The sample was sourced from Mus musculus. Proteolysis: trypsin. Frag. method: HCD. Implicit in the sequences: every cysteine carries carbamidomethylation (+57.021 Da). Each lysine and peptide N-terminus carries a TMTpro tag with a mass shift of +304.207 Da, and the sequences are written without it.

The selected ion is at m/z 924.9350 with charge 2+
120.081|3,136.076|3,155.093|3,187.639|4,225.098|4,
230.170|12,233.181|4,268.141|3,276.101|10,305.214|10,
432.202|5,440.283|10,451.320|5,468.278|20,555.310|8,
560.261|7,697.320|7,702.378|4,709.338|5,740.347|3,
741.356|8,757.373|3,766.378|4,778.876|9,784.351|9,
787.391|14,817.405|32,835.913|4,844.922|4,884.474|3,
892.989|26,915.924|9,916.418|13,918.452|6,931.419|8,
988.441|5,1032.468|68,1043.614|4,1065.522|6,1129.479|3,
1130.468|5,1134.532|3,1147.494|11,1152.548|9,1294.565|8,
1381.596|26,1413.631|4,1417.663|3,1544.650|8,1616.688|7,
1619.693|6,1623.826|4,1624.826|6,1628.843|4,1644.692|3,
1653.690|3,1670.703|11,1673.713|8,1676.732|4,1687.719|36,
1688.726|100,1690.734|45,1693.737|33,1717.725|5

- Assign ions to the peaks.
  1032.468 -> y8, 817.405 -> b4, 1381.596 -> y11, 468.278 -> b1, 787.391 -> b10^2, 916.418 -> parent-NH3^2, 1147.494 -> y9, 440.283 -> a1, 305.214 -> whole tag, 276.101 -> y2, 784.351 -> y6, 915.924 -> parent-H2O^2, 1152.548 -> b7, 778.876 -> b10-NH3^2, 1294.565 -> y10, 555.310 -> b2, 931.419 -> y7, 697.320 -> y5, 560.261 -> y4, 1065.522 -> b6, 918.452 -> b5, 709.338 -> b9^2, 432.202 -> y3, 1130.468 -> y9-NH3, 225.098 -> int SH, 702.378 -> b3, 835.913 -> b11^2, 1417.663 -> b9, 120.081 -> imm(F), 136.076 -> imm(Y), 1129.479 -> y9-H2O

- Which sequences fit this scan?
  YSFDTFSHQRPC (very strong)

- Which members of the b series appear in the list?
  b1, b2, b3, b4, b5, b6, b7, b9, b10 and b11.

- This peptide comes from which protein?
  Aldehyde dehydrogenase family 3 member A2 (Aldh3a2, P47740), residues 414 to 425 (not unique: other genes encoding it, 1).

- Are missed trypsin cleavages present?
  No, none.

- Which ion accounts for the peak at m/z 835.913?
  The annotation at m/z 835.913 is b11^2, which stands for the first 11 residues (YSFDTFSHQRP), charge 2+.